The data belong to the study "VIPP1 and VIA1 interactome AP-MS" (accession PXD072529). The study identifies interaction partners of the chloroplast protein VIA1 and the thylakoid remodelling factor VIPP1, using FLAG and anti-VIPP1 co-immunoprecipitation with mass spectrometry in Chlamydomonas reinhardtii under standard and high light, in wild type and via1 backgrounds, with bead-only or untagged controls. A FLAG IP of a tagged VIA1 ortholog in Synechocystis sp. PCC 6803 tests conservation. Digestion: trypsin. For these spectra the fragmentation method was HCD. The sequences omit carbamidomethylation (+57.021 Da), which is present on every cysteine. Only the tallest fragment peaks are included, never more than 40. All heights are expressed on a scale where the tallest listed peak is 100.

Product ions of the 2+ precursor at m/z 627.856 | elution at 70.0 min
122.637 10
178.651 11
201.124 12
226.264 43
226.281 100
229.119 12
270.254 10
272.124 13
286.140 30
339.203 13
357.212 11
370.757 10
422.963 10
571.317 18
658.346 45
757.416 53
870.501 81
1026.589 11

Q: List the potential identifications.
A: LDGVLVSPEVAR
Match confidence: firm

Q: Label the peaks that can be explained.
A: y5 at 571.317; y6 at 658.346; y7 at 757.416; y8 at 870.501; y10 at 1026.589; b2 at 229.119; b3 at 286.140; a2 at 201.124; internal DGV at 272.124

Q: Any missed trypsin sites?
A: None present.

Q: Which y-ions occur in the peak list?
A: y5, y6, y7, y8 and y10.